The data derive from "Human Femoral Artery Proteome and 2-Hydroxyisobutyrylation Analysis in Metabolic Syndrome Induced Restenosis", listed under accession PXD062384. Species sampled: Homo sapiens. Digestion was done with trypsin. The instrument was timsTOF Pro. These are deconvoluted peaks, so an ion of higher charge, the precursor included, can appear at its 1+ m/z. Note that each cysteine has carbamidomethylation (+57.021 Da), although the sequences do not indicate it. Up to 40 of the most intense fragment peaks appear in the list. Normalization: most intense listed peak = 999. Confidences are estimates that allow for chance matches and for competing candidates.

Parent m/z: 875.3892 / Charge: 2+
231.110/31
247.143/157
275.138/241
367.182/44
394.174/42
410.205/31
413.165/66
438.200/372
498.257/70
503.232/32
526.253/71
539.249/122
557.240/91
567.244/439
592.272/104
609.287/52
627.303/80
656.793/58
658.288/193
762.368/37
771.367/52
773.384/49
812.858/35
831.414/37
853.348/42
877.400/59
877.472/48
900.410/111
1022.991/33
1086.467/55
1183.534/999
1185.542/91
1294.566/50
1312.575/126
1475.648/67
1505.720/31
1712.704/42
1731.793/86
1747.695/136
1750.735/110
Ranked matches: unassigned
Measured neutral mass: 1748.764 Da